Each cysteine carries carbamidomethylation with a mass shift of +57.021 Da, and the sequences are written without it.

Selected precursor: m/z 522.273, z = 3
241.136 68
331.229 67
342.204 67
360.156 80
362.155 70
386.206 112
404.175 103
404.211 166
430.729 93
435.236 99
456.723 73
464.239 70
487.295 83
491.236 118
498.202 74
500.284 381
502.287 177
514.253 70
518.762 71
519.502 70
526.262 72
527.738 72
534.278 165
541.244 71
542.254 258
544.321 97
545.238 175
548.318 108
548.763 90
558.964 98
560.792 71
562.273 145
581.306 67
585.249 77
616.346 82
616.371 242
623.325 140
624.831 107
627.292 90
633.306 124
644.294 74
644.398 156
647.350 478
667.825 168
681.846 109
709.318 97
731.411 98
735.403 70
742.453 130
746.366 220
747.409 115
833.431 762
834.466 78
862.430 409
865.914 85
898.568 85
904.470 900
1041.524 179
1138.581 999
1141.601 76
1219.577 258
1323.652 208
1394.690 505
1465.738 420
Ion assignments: 500.284 (y4) | 647.350 (y5 +F) | 833.431 (y6 +W) | 904.470 (y7 +A) | 1041.524 (y8 +H) | 1138.581 (y9 +P) | 1323.652 (y11 +AN) | 1394.690 (y12 +A) | 1465.738 (y13 +A) | 386.206 (y3-NH3) | 560.792 (y9-H2O++) | 542.254 (internal HAWF)
Best match: VAAANPHAWFPVER (firm, 99%)
Modifications: none | Formula: C73H105N21O18 | Calculated mass: 1563.7946 Da | Cleavages seen: 9 of 13 | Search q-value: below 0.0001 | Organism: Caulobacter vibrioides | Observed mass: 1563.797 Da | Order not fixed by the main ion series: A4-N5, P11-R14

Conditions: This one is from Caulobacter vibrioides NA1000. Conditions of this sample: strain: NA1000; material: whole cells. Proteolysis was carried out with trypsin. The mass spectrometer used for acquisition was timsTOF Pro.